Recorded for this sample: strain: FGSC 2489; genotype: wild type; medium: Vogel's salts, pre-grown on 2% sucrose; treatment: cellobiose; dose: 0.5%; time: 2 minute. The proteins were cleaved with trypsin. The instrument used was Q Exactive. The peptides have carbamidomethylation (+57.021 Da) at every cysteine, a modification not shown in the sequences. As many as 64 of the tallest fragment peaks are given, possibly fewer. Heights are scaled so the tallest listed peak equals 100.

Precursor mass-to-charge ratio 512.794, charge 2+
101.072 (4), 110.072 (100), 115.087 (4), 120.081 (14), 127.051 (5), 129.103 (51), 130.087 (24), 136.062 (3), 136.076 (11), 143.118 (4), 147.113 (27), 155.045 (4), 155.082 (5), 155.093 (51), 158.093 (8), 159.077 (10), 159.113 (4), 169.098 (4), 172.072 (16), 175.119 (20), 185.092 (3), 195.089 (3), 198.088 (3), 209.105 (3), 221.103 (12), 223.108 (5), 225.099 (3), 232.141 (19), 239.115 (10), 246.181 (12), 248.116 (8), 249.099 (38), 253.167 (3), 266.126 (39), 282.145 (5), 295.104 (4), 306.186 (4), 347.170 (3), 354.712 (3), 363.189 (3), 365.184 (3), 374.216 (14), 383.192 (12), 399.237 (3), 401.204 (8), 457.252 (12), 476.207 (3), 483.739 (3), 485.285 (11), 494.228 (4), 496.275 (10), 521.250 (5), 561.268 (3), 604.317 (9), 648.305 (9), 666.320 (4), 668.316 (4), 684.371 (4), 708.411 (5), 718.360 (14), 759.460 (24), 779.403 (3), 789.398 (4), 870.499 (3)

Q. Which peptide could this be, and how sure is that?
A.
1. HQPTTTLVK - 99%

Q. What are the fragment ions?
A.
immonium Q	101.072
immonium H	110.072
y1-H2O	129.103
y1-NH3	130.087
y1	147.113
y2	246.181
b2-H2O	248.116
b2-NH3	249.099
b2	266.126
int. PTTT	401.204
b6-H2O	648.305
b6	666.320
y7	759.460
b7	779.403
y8-NH3	870.499